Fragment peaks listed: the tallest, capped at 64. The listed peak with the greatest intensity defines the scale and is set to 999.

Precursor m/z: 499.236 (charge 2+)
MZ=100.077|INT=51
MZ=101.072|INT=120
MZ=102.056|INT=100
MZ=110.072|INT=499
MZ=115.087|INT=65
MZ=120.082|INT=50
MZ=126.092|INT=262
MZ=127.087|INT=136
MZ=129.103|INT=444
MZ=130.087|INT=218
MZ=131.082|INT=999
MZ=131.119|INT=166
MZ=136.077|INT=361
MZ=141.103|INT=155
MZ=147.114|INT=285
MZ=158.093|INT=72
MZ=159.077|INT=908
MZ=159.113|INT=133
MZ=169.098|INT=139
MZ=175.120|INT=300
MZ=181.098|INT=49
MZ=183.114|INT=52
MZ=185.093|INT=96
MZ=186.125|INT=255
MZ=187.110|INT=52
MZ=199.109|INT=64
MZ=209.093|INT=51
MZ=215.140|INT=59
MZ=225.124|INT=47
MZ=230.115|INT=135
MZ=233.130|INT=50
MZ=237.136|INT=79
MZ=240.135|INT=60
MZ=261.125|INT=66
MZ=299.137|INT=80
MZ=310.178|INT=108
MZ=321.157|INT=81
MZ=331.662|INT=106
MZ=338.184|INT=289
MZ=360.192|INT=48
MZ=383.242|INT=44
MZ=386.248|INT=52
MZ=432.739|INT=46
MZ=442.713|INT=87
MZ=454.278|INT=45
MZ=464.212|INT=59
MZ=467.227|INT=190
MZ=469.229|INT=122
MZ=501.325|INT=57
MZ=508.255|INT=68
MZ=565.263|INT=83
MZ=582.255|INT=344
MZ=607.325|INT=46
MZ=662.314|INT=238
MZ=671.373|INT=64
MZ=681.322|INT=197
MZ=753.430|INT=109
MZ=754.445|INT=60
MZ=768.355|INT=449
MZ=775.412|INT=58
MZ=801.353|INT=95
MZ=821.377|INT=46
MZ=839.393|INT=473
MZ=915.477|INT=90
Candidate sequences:
#1 SAASVDEYR (0.99)
Mods: none | Chemical formula: C41H64N12O17 | Explained intensity: 51% | Protein's organism: Candida albicans | Stretches of unproven order: S1-A2
Peak annotations: 102.056 -> imm(E), 131.082 -> a(2), 136.077 -> imm(Y), 158.093 -> y(1)-17, 159.077 -> b(2), 159.113 -> int. SV-28, 169.098 -> int. SV-18, 175.120 -> y(1), 187.110 -> int. SV, 230.115 -> b(3), 299.137 -> b(4)-18, 321.157 -> y(2)-17, 338.184 -> y(2), 467.227 -> y(3), 582.255 -> y(4), 681.322 -> y(5), 768.355 -> y(6), 821.377 -> y(7)-18, 839.393 -> y(7)

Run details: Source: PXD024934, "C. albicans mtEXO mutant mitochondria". The origin of the sample is Candida albicans. The protease used was trypsin. Mass spectrometer: LTQ Orbitrap Elite. Fragmentation method: HCD.